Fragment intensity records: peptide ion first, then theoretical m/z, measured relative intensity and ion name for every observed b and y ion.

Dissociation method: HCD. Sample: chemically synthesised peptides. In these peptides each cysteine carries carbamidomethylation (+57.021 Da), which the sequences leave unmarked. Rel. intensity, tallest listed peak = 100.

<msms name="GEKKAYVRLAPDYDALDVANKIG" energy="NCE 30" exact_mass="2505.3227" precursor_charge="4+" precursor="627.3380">
<mass>187.071 189.123 301.187 317.218 415.243 431.261 443.261 443.582 497.937 502.298 514.298 523.311 536.279 558.830 559.958 601.367 635.995 664.870 677.362 716.394 746.401 773.409 803.915 811.104 829.478 839.433 895.975 900.515 953.489 1003.023 1038.542 1095.563 1096.589 1116.652</mass>
<i>5 5 3 8 2 12 3 2 2 35 2 1 19 15 6 16 6 39 1 31 19 1 68 2 5 100 10 2 43 8 7 6 4 6</i>
<ion>"b2" "y2" "y6²⁺" "y3" "y8²⁺" "y4" "b4" "b12³⁺" "b13³⁺" "y5" "b5" "b9²⁺" "b14³⁺" "b10²⁺" "b15³⁺" "y6" "b17³⁺" "b12²⁺" "b6" "y7" "b13²⁺" "b21³⁺" "b14²⁺" "b22³⁺" "y8" "b15²⁺" "b16²⁺" "y9" "b17²⁺" "b18²⁺" "b19²⁺" "b20²⁺" "y20²⁺" "b10"</ion>
</msms>

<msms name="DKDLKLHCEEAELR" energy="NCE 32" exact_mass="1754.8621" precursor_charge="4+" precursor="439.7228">
<mass>175.119 244.129 244.645 288.203 337.508 357.213 359.156 380.522 417.246 423.536 425.743 428.884 453.703 466.578 472.240 488.283 505.758 522.232 570.279 578.774 617.325 634.801 642.822 670.319 713.419 746.368 850.478 906.399 1043.458</mass>
<i>35 20 2 100 1 3 62 4 68 7 11 1 2 9 8 66 8 18 20 13 24 17 14 6 1 8 4 14 2</i>
<ion>"y1" "b2" "y4²⁺" "y2" "b8³⁺" "b6²⁺" "b3" "b9³⁺" "y3" "b10³⁺" "b7²⁺" "y10³⁺" "y7²⁺" "y11³⁺" "b4" "y4" "b8²⁺" "y8²⁺" "b9²⁺" "y9²⁺" "y5" "b10²⁺" "y10²⁺" "b11²⁺" "b6" "y6" "b7" "y7" "y8"</ion>
</msms>

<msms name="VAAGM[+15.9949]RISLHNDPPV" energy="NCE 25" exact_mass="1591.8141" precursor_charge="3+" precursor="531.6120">
<mass>171.113 215.139 242.150 312.192 427.219 526.787 583.809 641.322 647.832 676.343 678.321 689.848 711.862 715.392 738.375 747.380</mass>
<i>32 36 3 59 3 3 4 95 1 12 2 100 86 5 2 49</i>
<ion>"b2" "y2" "b3" "y3" "y4" "b10²⁺" "b11²⁺" "b12²⁺" "y11²⁺" "y12²⁺" "y6" "b13²⁺" "y13²⁺" "b7" "b14²⁺" "y14²⁺"</ion>
</msms>

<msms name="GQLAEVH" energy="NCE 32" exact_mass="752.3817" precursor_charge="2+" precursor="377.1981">
<mass>156.077 186.087 228.116 255.145 299.171 384.188 455.225 568.309</mass>
<i>100 39 1 33 2 10 27 13</i>
<ion>"y1" "b2" "y4²⁺" "y2" "b3" "y3" "y4" "y5"</ion>
</msms>

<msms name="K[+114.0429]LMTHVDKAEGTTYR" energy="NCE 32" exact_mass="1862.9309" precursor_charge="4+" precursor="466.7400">
<mass>175.119 220.119 270.642 338.182 356.229 423.220 426.214 439.230 442.227 459.897 463.241 470.239 487.270 503.577 520.754 540.278 541.272 570.288 588.317 597.299 634.327 638.818 662.838 689.341 713.361 726.342 754.862 797.379 811.404 925.474 939.472 1040.501 1139.569</mass>
<i>17 3 4 30 2 4 31 57 5 24 21 4 4 44 24 25 48 42 3 100 5 40 3 38 4 51 40 42 23 11 3 22 9</i>
<ion>"y1" "y3²⁺" "y4²⁺" "y2" "b2" "b10³⁺" "y11³⁺" "y3" "b11³⁺" "y12³⁺" "y8²⁺" "b7²⁺" "b3" "y13³⁺" "y9²⁺" "y4" "y14³⁺" "y10²⁺" "b4" "y5" "b10²⁺" "y11²⁺" "b11²⁺" "y12²⁺" "b12²⁺" "y6" "y13²⁺" "y7" "y14²⁺" "y8" "b7" "y9" "y10"</ion>
</msms>

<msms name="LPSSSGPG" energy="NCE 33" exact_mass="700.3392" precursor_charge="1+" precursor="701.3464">
<mass>173.092 211.144 230.114 298.176 317.146 385.208 404.178 472.240 491.210 529.262 588.262</mass>
<i>62 30 37 24 11 28 18 27 7 36 100</i>
<ion>"y2" "b2" "y3" "b3" "y4" "b4" "y5" "b5" "y6" "b6" "y7"</ion>
</msms>

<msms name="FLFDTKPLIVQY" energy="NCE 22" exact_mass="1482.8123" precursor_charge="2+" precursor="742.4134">
<mass>182.081 261.160 310.140 408.228 409.208 522.292 523.255 538.313 587.847 612.337 624.303 651.876 668.879 732.429 752.398 860.524 961.572 962.535 1075.619 1076.599 1174.687 1223.667 1302.746 1336.751</mass>
<i>9 74 78 13 39 6 12 7 21 11 18 68 2 20 14 10 13 13 74 50 100 59 7 1</i>
<ion>"y1" "b2" "y2" "b3" "y3" "y4" "b4" "b9²⁺" "b10²⁺" "y10²⁺" "b5" "b11²⁺" "y11²⁺" "y6" "b6" "y7" "y8" "b8" "b9" "y9" "b10" "y10" "b11" "y11"</ion>
</msms>

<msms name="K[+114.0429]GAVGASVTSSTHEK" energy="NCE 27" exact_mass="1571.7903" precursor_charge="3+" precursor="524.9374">
<mass>147.113 276.155 299.669 300.167 343.185 344.667 371.204 392.719 395.190 413.214 443.243 444.725 470.272 488.241 514.262 527.294 552.270 598.331 601.294 637.323 649.328 665.833 685.363 688.326 713.850 784.431 789.374 888.442 975.474</mass>
<i>3 4 3 4 4 8 6 4 33 3 14 9 6 8 7 6 5 21 22 5 3 5 60 65 7 20 100 9 5</i>
<ion>"y1" "y2" "b6²⁺" "b2" "b7²⁺" "y6²⁺" "b3" "b8²⁺" "y7²⁺" "y3" "b9²⁺" "y8²⁺" "b4" "y9²⁺" "y4" "b5" "y11²⁺" "b6" "y5" "y13²⁺" "b13²⁺" "y14²⁺" "b7" "y6" "b14²⁺" "b8" "y7" "y8" "y9"</ion>
</msms>

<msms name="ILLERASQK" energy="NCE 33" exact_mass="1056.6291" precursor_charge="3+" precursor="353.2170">
<mass>147.113 227.175 275.171 295.174 359.696 362.203 416.238 433.241 472.780 589.342 718.384 831.468</mass>
<i>56 30 4 7 12 9 100 10 49 19 80 54</i>
<ion>"y1" "b2" "y2" "y5²⁺" "y6²⁺" "y3" "y7²⁺" "y4" "y8²⁺" "y5" "y6" "y7"</ion>
</msms>

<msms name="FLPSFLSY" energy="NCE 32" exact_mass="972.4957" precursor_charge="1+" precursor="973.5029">
<mass>182.081 261.160 269.113 358.213 445.245 529.266 592.313 705.397 713.350 826.435</mass>
<i>5 40 20 7 100 7 34 7 85 6</i>
<ion>"y1" "b2" "y2" "b3" "b4" "y4" "b5" "b6" "y6" "y7"</ion>
</msms>

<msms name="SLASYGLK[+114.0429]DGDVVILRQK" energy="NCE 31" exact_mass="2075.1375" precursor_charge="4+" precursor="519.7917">
<mass>147.113 201.123 272.160 272.682 329.224 378.758 428.292 431.272 462.268 485.806 499.963 514.317 518.970 544.357 571.830 573.325 602.335 626.014 657.441 692.899 749.441 756.509 777.952 855.577 859.483 902.999 1027.626 1142.653</mass>
<i>9 53 6 3 11 14 15 16 3 2 7 16 13 33 32 55 25 40 60 41 25 27 100 7 36 10 5 7</i>
<ion>"y1" "b2" "b3" "y4²⁺" "y5²⁺" "y6²⁺" "y7²⁺" "y3" "y11³⁺" "y8²⁺" "y12³⁺" "y9²⁺" "y13³⁺" "y4" "y10²⁺" "y14³⁺" "y15³⁺" "y16³⁺" "y5" "y11²⁺" "y12²⁺" "y6" "y13²⁺" "y7" "y14²⁺" "y15²⁺" "y9" "y10"</ion>
</msms>

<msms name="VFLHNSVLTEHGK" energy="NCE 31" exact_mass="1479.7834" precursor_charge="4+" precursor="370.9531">
<mass>147.113 171.100 204.134 247.144 286.145 341.193 342.687 399.219 470.236 561.289 571.283 684.367 698.362 783.436 870.468 984.511</mass>
<i>19 2 25 3 19 67 5 3 21 12 100 55 11 3 3 8</i>
<ion>"y1" "y3²⁺" "y2" "b2" "y5²⁺" "y3" "y6²⁺" "b7²⁺" "y4" "y10²⁺" "y5" "y6" "b6" "y7" "y8" "y9"</ion>
</msms>

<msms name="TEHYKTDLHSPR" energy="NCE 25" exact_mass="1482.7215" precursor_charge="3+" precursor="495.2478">
<mass>231.098 248.635 272.172 305.177 359.204 362.690 368.156 413.214 438.198 477.262 494.740 496.263 531.220 558.793 563.270 606.786 609.347 627.323 659.315 691.844 724.374 825.421 875.389 953.516 988.473</mass>
<i>17 36 8 100 46 3 22 8 8 22 31 25 7 58 22 5 8 85 3 3 3 8 41 5 5</i>
<ion>"b2" "y4²⁺" "y2" "y5²⁺" "y3" "y6²⁺" "b3" "y7²⁺" "b7²⁺" "y8²⁺" "b8²⁺" "y4" "b4" "y9²⁺" "b9²⁺" "b10²⁺" "y5" "y10²⁺" "b5" "y11²⁺" "y6" "y7" "b7" "y8" "b8"</ion>
</msms>

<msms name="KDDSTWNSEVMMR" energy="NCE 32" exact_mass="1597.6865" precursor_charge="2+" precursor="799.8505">
<mass>175.119 244.129 306.159 359.156 437.200 536.268 665.311 752.343 866.386 1052.465 1153.513 1162.501 1240.545 1355.572 1470.599</mass>
<i>80 24 17 41 15 35 16 39 100 89 54 13 42 50 73</i>
<ion>"y1" "b2" "y2" "b3" "y3" "y4" "y5" "y6" "y7" "y8" "y9" "b10" "y10" "y11" "y12"</ion>
</msms>